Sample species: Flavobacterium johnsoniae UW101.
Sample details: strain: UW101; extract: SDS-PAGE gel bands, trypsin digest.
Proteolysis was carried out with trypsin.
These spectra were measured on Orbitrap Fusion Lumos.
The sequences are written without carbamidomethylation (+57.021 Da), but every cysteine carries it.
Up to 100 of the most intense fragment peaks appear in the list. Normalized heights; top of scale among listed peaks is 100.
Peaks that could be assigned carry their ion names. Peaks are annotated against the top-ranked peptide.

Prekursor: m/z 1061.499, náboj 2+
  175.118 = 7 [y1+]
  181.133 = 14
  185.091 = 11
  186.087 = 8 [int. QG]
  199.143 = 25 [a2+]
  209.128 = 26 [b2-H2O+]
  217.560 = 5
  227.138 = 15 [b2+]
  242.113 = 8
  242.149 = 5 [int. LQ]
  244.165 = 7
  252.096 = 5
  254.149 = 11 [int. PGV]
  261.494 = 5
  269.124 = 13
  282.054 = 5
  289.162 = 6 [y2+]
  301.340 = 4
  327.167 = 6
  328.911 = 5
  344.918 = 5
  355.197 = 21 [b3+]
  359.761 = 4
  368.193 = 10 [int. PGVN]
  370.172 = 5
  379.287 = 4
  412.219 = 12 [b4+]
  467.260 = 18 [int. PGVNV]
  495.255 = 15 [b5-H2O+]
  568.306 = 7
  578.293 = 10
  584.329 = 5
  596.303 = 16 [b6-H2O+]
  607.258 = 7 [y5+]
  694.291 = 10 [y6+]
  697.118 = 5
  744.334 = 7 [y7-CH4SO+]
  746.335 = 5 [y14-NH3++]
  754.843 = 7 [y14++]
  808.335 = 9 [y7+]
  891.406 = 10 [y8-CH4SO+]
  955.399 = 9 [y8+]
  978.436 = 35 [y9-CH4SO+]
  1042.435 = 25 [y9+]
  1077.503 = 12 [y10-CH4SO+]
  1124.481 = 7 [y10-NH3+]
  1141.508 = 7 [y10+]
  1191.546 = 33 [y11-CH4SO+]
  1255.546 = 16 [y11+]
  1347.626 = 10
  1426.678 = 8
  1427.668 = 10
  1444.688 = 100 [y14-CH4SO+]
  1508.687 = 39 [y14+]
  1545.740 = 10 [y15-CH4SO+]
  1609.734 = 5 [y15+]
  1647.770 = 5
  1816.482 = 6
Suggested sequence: (ac)-ALQGTTPGVNVSFNSGNM(ox)NR (prob. 0.85)
Chemical formula: C87H140N28O32S
Calculated monoisotopic mass: 2120.9909 Da
Bond coverage: 14 of 19
Taxon: Flavobacterium johnsoniae
Precursor neutral mass: 2120.983 Da
Stretches of unproven order: A1-L2, P7-V9, G16-M18